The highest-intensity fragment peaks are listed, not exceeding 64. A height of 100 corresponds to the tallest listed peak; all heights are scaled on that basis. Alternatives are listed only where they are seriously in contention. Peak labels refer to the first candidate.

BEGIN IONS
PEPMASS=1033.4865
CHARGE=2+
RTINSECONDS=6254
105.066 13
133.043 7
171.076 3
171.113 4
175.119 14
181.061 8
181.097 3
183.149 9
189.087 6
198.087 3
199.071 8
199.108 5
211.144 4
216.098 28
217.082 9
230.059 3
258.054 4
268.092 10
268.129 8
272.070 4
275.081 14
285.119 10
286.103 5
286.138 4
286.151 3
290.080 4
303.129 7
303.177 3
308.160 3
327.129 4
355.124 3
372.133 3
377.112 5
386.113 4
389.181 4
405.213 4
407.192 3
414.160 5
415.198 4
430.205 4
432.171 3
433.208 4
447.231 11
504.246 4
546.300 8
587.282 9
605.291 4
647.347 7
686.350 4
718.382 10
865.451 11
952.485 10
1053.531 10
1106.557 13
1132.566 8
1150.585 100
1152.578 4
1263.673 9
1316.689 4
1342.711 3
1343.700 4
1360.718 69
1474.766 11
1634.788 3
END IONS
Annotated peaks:
y1 175.119
y2 303.177
y4 447.231
y5 546.300
y6 647.347
y7 718.382
y8 865.451
y9 952.485
y10 1053.531
y11 1150.585
y12 1263.673
y13 1360.718
y14 1474.766
y15 1634.788
b2 216.098
b3 303.129
b4 432.171
y2-17 286.151
y4-17 430.205
y11-18 1132.566
y13-18 1342.711
y13-17 1343.700
b2-18 198.087
b2-17 199.071
b3-18 285.119
b3-17 286.103
b4-18 414.160
int TS-18 171.076
int PT-28 171.113
int PT-18 181.097
int PL-28 183.149
int TS 189.087
int PT 199.108
int PL 211.144
int SE 217.082
int PTS-18 268.129
int EC[Carbamidomethyl]-18 272.070
int C[Carbamidomethyl]N 275.081
int PTS 286.138
int EC[Carbamidomethyl] 290.080
int C[Carbamidomethyl]NP 372.133
int SEC[Carbamidomethyl] 377.112
int TSFA 407.192
int PTSF 433.208
int PTSFA 504.246
int PTSFAT 605.291
imm. C(cam) 133.043
Plausible peptides:
- SQSEC[Carbamidomethyl]NPLPTSFATVGSQR (prob. 99%)
Formula: C85H136N26O32S
Monoisotopic mass: 2064.9535 Da
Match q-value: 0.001

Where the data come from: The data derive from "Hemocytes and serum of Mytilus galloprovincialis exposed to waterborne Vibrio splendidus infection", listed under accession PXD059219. The biological source of the sample is Mytilus galloprovincialis. The digest was prepared with trypsin. Measurements were performed with LTQ Orbitrap Elite as the instrument.